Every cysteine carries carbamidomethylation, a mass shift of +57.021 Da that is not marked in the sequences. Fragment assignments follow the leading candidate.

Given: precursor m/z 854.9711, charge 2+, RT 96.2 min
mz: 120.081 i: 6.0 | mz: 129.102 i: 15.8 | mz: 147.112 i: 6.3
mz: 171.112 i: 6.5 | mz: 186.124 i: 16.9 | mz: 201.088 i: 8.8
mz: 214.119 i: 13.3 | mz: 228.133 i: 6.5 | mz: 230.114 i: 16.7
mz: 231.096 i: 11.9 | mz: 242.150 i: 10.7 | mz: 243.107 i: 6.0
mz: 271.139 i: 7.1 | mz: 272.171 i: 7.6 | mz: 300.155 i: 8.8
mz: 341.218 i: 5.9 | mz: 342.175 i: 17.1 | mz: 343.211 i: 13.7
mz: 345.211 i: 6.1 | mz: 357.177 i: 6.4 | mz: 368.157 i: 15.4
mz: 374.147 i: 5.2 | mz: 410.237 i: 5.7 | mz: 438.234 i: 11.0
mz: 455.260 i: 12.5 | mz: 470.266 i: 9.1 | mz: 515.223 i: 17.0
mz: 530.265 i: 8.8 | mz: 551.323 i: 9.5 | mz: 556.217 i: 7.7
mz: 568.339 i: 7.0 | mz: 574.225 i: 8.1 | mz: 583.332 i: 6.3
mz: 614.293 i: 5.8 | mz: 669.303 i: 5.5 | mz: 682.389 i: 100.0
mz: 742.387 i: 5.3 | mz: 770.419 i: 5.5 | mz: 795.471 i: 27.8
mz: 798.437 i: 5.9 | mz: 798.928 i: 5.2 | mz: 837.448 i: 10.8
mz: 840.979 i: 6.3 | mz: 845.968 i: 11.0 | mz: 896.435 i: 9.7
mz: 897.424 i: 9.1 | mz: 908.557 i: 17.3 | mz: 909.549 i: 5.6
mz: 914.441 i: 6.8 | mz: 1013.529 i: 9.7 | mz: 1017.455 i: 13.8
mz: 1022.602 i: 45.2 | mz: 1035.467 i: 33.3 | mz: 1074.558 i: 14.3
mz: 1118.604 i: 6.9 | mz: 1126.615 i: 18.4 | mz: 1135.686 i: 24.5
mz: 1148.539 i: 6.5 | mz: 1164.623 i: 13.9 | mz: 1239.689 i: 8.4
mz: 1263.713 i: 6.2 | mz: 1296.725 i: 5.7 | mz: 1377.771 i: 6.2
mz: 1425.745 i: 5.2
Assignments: 272.17 y2 +PR, 343.21 y3 +A, 682.39 y6 +PEI, 795.47 y7 +I, 908.56 y8 +L, 1022.60 y9 +N, 1135.69 y10 +L, 201.09 b2 +EA, 845.97 p-H2O++, 341.22 int(LNL)
Assignment: EAMNKLNLIPEIAPR
Estimated confidence: very high
Modified residues: none
Molecular formula: C75H129N21O22S
Precursor mass error: -3.8 ppm
Measured neutral mass: 1707.928 Da
Order taken from the database: E1-A2, M3-K5, P10-I12, P14-R15

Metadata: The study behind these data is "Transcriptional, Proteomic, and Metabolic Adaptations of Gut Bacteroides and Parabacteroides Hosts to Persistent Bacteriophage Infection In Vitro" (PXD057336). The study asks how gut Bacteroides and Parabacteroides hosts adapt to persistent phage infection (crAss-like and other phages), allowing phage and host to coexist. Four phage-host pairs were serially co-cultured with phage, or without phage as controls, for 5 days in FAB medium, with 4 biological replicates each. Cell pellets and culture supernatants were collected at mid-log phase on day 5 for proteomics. Digestion enzyme: trypsin. MS/MS on Orbitrap Exploris 480, fragmentation by HCD.